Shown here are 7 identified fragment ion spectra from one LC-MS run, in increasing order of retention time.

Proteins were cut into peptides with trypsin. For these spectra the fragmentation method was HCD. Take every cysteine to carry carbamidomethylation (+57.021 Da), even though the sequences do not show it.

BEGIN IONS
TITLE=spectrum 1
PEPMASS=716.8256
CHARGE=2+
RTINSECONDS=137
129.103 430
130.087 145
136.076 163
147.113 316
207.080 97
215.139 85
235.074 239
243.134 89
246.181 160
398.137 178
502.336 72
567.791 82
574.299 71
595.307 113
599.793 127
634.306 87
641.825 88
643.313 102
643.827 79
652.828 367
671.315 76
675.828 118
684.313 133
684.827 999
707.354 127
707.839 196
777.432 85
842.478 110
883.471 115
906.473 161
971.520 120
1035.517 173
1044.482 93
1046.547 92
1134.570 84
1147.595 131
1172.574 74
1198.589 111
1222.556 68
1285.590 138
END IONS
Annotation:
147.11	y1
246.18	y2
502.34	y4
777.43	y6
906.47	y7
1035.52	y8
1198.59	y9
599.79	y9²⁺
643.31	y10²⁺
235.07	b2
398.14	b3
129.10	y1-H2O
130.09	y1-NH3
842.48	y7-CH4SO
971.52	y8-CH4SO
567.79	y9-CH4SO²⁺
634.31	y10-H2O²⁺
207.08	a2
684.83	prec-CH4SO²⁺
136.08	imm(Y)
Assignment: M[+15.9949]SYEEQM[+15.9949]KQVK, 99%
Bonds covered: 8 of 10 | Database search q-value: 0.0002 | Observed mass: 1431.637 Da

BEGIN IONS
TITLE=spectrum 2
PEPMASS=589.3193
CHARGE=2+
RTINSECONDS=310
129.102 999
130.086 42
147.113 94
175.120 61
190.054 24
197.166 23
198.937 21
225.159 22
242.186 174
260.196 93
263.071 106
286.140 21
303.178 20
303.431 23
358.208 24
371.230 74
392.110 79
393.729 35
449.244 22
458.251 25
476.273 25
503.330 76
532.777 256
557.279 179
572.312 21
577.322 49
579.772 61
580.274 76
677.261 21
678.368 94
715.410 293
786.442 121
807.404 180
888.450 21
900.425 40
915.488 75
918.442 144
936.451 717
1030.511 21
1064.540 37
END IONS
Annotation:
147.11	y1
260.20	y2
476.27	y4
577.32	y5
678.37	y6
807.40	y7
936.45	y8
1064.54	y9
532.78	y9²⁺
242.19	b2
371.23	b3
918.44	b8
129.10	y1-H2O
130.09	y1-NH3
225.16	b2-NH3
900.43	b8-H2O
Assignment: LKEETTSEIK, 99%
Bonds covered: 8 of 9 | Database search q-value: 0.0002 | Observed mass: 1176.624 Da
Likely also present: M[+15.9949]DEAPDKISR, charge 2, m/z 589.28; its peaks: y1 175.12, b2 263.07, b3 392.11, y4 503.33, y6 715.41, y7 786.44, y8 915.49, y9 1030.51

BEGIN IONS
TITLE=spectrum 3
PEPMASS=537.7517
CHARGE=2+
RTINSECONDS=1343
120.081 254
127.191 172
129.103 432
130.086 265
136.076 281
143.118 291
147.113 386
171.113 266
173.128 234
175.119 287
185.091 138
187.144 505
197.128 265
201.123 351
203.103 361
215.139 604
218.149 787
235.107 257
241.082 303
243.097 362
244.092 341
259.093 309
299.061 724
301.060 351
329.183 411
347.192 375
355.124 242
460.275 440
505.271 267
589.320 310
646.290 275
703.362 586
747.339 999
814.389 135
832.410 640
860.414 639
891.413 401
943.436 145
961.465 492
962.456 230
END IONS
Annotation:
147.11	y1
218.15	y2
347.19	y3
460.28	y4
589.32	y5
703.36	y6
832.41	y7
243.10	b2
129.10	y1-H2O
130.09	y1-NH3
201.12	y2-NH3
329.18	y3-H2O
814.39	y7-H2O
943.44	y8-H2O
Assignment: [+42.0106]-AEENELEAK, 99%
Bonds covered: 7 of 8 | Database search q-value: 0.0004 | Observed mass: 1073.489 Da

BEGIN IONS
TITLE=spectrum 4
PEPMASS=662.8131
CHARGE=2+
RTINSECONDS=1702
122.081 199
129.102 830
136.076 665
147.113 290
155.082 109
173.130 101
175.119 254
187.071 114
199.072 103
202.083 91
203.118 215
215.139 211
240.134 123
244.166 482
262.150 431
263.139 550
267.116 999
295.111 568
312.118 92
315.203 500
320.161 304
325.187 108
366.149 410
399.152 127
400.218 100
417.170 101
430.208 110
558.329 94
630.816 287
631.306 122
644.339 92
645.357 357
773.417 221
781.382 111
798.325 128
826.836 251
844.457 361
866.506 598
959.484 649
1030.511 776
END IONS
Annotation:
147.11	y1
244.17	y2
315.20	y3
558.33	y6
645.36	y7
773.42	y8
844.46	y9
959.48	y10
1030.51	y11
295.11	b2
366.15	b3
129.10	y1-H2O
267.12	a2
630.82	prec-CH4SO²⁺
187.07	internal AD
325.19	internal GVAP
Assignment: M[+15.9949]FADAQSSGVAPK, 99%
Bonds covered: 9 of 12 | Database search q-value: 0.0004 | Observed mass: 1323.612 Da

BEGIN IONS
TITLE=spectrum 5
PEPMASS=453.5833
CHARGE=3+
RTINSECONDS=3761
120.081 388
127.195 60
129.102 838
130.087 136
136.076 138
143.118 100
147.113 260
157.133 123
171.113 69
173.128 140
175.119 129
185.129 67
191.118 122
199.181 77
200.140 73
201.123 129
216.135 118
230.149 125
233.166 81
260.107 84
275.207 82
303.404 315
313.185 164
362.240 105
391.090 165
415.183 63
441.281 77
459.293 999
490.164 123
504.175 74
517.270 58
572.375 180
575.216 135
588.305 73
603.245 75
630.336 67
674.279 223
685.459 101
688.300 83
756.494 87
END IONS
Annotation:
147.11	y1
275.21	y2
362.24	y3
459.29	y4
230.15	y4²⁺
572.38	y5
685.46	y6
756.49	y7
630.34	y11²⁺
260.11	b2
490.16	b4
603.25	b5
674.28	b6
129.10	y1-H2O
130.09	y1-NH3
441.28	y4-H2O
157.13	internal IA-CO
185.13	internal IA
216.14	internal SK
313.19	internal PSK
391.09	internal CDD
415.18	internal DDIA
504.18	internal CDDI
Assignment: VCDDIAIIPSKK, 99%
Bonds covered: 10 of 11 | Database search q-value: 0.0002 | Observed mass: 1357.728 Da

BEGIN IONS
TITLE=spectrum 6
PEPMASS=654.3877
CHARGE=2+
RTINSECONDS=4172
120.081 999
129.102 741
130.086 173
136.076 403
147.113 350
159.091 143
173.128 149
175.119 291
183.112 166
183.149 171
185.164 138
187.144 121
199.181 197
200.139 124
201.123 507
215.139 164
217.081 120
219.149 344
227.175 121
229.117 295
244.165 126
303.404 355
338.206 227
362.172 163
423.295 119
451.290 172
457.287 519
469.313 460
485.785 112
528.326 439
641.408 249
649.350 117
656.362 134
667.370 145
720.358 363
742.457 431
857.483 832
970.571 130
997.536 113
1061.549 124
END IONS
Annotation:
175.12	y1
457.29	y4
528.33	y5
641.41	y6
742.46	y7
857.48	y8
970.57	y9
485.79	y9²⁺
338.21	b3
451.29	b4
667.37	b6
649.35	b6-H2O
423.30	a4
Assignment: [-17.0265]-QLLIDTLAPGKR, 99%
Bonds covered: 7 of 11 | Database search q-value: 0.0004 | Species: Stylophora pistillata | Observed mass: 1306.761 Da

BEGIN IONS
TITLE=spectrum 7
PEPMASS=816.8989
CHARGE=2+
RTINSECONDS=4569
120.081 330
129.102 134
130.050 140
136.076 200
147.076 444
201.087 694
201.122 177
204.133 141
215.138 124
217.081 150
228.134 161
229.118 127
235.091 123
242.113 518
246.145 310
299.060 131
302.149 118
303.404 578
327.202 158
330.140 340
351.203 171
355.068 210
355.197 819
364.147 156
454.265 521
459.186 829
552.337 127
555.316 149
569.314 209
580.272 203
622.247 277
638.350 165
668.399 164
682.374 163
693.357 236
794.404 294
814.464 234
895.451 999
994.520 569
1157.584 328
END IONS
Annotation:
204.13	y2
351.20	y3
580.27	y5
693.36	y6
794.40	y7
895.45	y8
994.52	y9
1157.58	y10
129.10	y1-H2O
459.19	b4-NH3
622.25	b5-NH3
201.09	internal AE
201.12	internal VT
215.14	internal TL
228.13	internal LN
120.08	imm(F)
136.08	imm(Y)
Assignment: QFAEYVTTLNDFGK, 99%
Bonds covered: 8 of 13 | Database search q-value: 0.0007 | Observed mass: 1631.783 Da